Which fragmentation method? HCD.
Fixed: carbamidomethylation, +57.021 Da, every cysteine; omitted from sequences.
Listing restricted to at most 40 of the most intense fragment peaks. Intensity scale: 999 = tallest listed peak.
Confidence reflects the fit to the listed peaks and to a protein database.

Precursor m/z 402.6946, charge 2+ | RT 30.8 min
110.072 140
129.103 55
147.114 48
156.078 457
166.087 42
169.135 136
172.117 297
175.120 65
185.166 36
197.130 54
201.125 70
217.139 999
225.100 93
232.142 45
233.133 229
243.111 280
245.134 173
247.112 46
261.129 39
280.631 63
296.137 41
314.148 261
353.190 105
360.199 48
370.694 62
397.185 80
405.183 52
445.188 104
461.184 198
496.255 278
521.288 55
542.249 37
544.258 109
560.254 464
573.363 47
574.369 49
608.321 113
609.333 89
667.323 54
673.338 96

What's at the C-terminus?
It is histidine (H).

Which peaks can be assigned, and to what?
156.08: y1+ | 243.11: y2+ | 314.15: y3+ | 461.18: y4+ | 560.25: y5+ | 280.63: y5++ | 673.34: y6+ | 245.13: b2+ | 225.10: y2-H2O+ | 296.14: y3-H2O+ | 397.19: y4-CH4SO+ | 496.26: y5-CH4SO+ | 542.25: y5-H2O+ | 217.14: a2+ | 370.69: prec-CH4SO++ | 247.11: int. VM(+15.99) | 360.20: int. IVM(+15.99) | 405.18: int. VM(+15.99)AS | 110.07: imm H

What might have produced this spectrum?
MIVM(+15.99)ASH (99%)

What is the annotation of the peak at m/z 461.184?
Ion y4+ is the peak at m/z 461.184: the last 4 residues (MASH), charge 1+.

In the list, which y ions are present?
y1, y2, y3, y4, y5 and y6.

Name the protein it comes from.
T-complex protein 1 subunit theta (CCT8, P50990), residues 85 to 91.